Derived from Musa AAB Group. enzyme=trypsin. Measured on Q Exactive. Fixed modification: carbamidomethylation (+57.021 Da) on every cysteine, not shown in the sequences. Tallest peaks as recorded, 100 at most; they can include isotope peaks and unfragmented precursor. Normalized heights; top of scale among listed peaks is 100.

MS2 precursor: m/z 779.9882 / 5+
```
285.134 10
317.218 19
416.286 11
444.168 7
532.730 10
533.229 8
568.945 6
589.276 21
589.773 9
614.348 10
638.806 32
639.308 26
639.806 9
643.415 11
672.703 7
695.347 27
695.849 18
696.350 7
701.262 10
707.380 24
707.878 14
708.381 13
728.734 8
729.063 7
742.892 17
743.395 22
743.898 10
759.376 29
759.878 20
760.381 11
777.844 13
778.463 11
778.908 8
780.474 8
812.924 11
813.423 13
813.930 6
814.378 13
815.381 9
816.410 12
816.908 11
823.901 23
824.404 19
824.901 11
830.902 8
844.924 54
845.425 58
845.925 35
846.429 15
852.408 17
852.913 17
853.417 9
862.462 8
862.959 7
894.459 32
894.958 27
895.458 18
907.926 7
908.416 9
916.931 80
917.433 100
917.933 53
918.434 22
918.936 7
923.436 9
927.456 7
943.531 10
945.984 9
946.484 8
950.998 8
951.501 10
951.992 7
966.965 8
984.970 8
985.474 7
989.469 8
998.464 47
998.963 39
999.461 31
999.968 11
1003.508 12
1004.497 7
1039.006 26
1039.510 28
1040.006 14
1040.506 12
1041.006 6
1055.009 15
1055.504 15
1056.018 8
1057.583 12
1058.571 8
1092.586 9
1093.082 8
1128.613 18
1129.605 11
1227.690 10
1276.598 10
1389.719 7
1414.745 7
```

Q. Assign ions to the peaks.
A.
* 285.134 = b2
* 317.218 = y3
* 416.286 = y4
* 532.730 = b11^2
* 533.229 = b11^2 isotope
* 589.276 = b12^2
* 589.773 = b12^2 isotope
* 614.348 = y12^2
* 638.806 = b13^2
* 639.308 = b13^2 isotope
* 639.806 = b13^2 2nd isotope
* 643.415 = y7
* 695.347 = b14^2
* 695.849 = b14^2 isotope
* 696.350 = b14^2 2nd isotope
* 707.380 = y14^2
* 707.878 = y14^2 isotope
* 708.381 = y14^2 2nd isotope
* 742.892 = y15^2
* 743.395 = y15^2 isotope
* 743.898 = y15^2 2nd isotope
* 759.376 = b15^2
* 759.878 = b15^2 isotope
* 760.381 = b15^2 2nd isotope
* 812.924 = y17-CH4SO^2
* 813.423 = y17-CH4SO^2 isotope
* 813.930 = y17-CH4SO^2 2nd isotope
* 816.410 = y16^2
* 816.908 = y16^2 isotope
* 823.901 = b16^2
* 824.404 = b16^2 isotope
* 824.901 = b16^2 2nd isotope
* 844.924 = y17^2
* 845.425 = y17^2 isotope
* 845.925 = y17^2 2nd isotope
* 846.429 = y17^2 3rd isotope
* 852.408 = b17^2
* 852.913 = b17^2 isotope
* 853.417 = b17^2 2nd isotope
* 862.462 = y18-CH4SO^2
* 862.959 = y18-CH4SO^2 isotope
* 894.459 = y18^2
* 894.958 = y18^2 isotope
* 895.458 = y18^2 2nd isotope
* 907.926 = b18-H2O^2
* 908.416 = b18-NH3^2
* 916.931 = b18^2
* 917.433 = b18^2 isotope
* 917.933 = b18^2 2nd isotope
* 918.434 = b18^2 3rd isotope
* 923.436 = b27^3
* 943.531 = y9
* 950.998 = y19^2
* 951.501 = y19^2 isotope
* 998.464 = b19^2
* 998.963 = b19^2 isotope
* 999.461 = b19^2 2nd isotope
* 999.968 = b19^2 3rd isotope
* 1055.009 = b20^2
* 1055.504 = b20^2 isotope
* 1057.583 = y10
* 1128.613 = y11
* 1227.690 = y12
* 1276.598 = b13

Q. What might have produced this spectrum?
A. HFGGSGGTPHEIVLQEGEYLVGM[+15.9949]AGEVANYHGAVVLGK, probability 99%

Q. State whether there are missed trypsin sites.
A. The peptide contains none.

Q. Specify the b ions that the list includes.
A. b2, b11, b12, b13, b14, b15, b16, b17, b18, b19, b20 and b27.

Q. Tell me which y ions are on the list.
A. y3, y4, y7, y9, y10, y11, y12, y14, y15, y16, y17, y18 and y19.

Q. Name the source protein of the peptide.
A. (wild Malaysian banana) hypothetical protein (GSMUA_228920.1, A0A804KI35, Musa acuminata), residues 54 to 91.